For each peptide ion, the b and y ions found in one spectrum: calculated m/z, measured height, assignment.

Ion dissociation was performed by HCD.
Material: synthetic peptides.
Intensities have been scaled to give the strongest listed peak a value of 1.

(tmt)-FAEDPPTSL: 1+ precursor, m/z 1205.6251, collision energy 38
789.398 (0.030) "b5"
692.345 (1.000) "b4"
577.318 (0.310) "b3"
514.287 (0.240) "y5"
448.276 (0.310) "b2"
417.234 (0.110) "y4"
377.239 (0.420) "b1"
320.182 (0.020) "y3"
219.134 (0.020) "y2"

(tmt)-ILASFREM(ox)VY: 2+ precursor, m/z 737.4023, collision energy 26
1131.550 (0.667) "y9"
646.865 (0.667) "b9 2+"
456.338 (0.333) "b2"
343.254 (1.000) "b1"

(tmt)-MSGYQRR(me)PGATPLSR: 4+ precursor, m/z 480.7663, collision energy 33
798.447 (0.100) "y8"
668.328 (0.100) "b4"
610.332 (0.030) "b8 2+"
582.649 (0.420) "b14 3+"
561.806 (0.040) "b7 2+"
553.638 (0.360) "b13 3+"
520.618 (0.100) "y14 3+"
505.264 (0.370) "b3"
484.785 (0.050) "y9 2+"
483.592 (0.420) "b11 3+"
472.288 (1.000) "y4"
449.910 (0.050) "b10 3+"
448.243 (0.050) "b2"
426.231 (0.030) "b9 3+"
418.246 (0.030) "y11 3+"
399.727 (0.040) "y8 2+"
375.235 (0.160) "y3"
374.873 (0.190) "b7 3+"
361.211 (0.030) "b1"
287.171 (0.060) "y5 2+"
262.151 (0.090) "y2"
236.648 (0.450) "y4 2+"
175.119 (0.310) "y1"

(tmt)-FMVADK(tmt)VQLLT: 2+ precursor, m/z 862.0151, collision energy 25
1346.792 (0.030) "y10"
1116.683 (0.040) "y8"
1045.646 (0.030) "y7"
930.619 (0.150) "y6"
802.486 (1.000) "b10 2+"
793.412 (0.160) "b5"
745.944 (0.570) "b9 2+"
689.402 (0.250) "b8 2+"
678.385 (0.050) "b4"
625.373 (0.150) "b7 2+"
607.348 (0.070) "b3"
575.838 (0.060) "b6 2+"
508.279 (0.060) "b2"
377.239 (0.070) "b1"

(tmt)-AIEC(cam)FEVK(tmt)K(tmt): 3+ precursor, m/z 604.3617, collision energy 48
1078.544 (0.030) "b7"
979.476 (0.210) "b6"
850.433 (0.100) "b5"
832.602 (0.060) "y3"
733.534 (0.040) "y2"
703.365 (0.230) "b4"
699.397 (0.040) "y7 2+"
543.334 (0.440) "b3"
416.805 (0.050) "y3 2+"
414.291 (0.350) "b2"
376.276 (0.490) "y1"
301.207 (1.000) "b1"

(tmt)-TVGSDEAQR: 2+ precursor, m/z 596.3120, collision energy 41
889.446 (0.180) "b7"
861.406 (0.210) "y8"
818.409 (0.510) "b6"
762.338 (0.220) "y7"
689.367 (0.750) "b5"
503.257 (0.680) "y4"
487.308 (0.150) "b3"
430.286 (0.230) "b2"
374.215 (0.410) "y3"
331.218 (0.390) "b1"
303.178 (0.080) "y2"
175.119 (1.000) "y1"

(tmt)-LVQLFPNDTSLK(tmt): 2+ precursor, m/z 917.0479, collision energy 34
1490.842 (0.090) "y11"
1457.820 (0.020) "b11"
1391.773 (0.110) "y10"
1344.736 (0.030) "b10"
1263.715 (0.160) "y9"
1257.704 (0.020) "b9"
1156.656 (0.150) "b8"
1150.631 (0.370) "y8"
1041.629 (0.020) "b7"
1003.562 (1.000) "y7"
906.509 (0.060) "y6"
830.534 (0.820) "b5"
792.466 (0.090) "y5"
683.465 (0.900) "b4"
677.440 (0.560) "y4"
576.392 (0.180) "y3"
575.819 (0.040) "y8 2+"
570.381 (0.980) "b3"
502.285 (0.060) "y7 2+"
489.360 (0.170) "y2"
442.323 (0.790) "b2"
376.276 (0.590) "y1"
343.254 (0.920) "b1"

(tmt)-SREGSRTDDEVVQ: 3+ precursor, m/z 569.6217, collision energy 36
780.894 (0.229) "b12 2+"
731.360 (0.656) "b11 2+"
681.826 (1.000) "b10 2+"
617.305 (0.656) "b9 2+"
602.346 (0.010) "b3"
559.791 (0.240) "b8 2+"
502.278 (0.010) "b7 2+"
451.754 (0.031) "b6 2+"
301.677 (0.010) "b3 2+"
246.145 (0.219) "y2"
237.155 (0.021) "b2 2+"
147.076 (0.833) "y1"

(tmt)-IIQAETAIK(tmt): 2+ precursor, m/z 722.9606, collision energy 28
1102.667 (0.820) "y8"
1069.646 (0.360) "b8"
989.583 (0.580) "y7"
956.561 (0.270) "b7"
885.524 (0.200) "b6"
861.524 (0.490) "y6"
790.487 (0.360) "y5"
784.477 (0.340) "b5"
661.445 (0.400) "y4"
655.434 (0.260) "b4"
584.397 (0.490) "b3"
560.397 (0.230) "y3"
489.360 (0.310) "y2"
456.338 (0.720) "b2"
376.276 (0.690) "y1"
343.254 (1.000) "b1"

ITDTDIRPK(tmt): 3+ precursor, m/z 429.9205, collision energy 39
587.835 (0.450) "y8 2+"
537.311 (0.250) "y7 2+"
479.798 (0.250) "y6 2+"
473.328 (0.450) "y2"
429.274 (0.070) "y5 2+"
376.276 (0.160) "y1"
371.760 (1.000) "y4 2+"
315.218 (0.040) "y3 2+"
237.168 (0.040) "y2 2+"
215.139 (0.030) "b2"

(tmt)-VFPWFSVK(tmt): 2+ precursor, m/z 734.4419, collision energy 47
992.577 (0.060) "y6"
906.508 (0.010) "b5"
895.524 (0.050) "y5"
759.439 (0.040) "b4"
709.445 (0.180) "y4"
573.360 (0.030) "b3"
562.376 (0.250) "y3"
476.307 (0.360) "b2"
475.344 (0.140) "y2"
376.276 (0.420) "y1"
329.239 (1.000) "b1"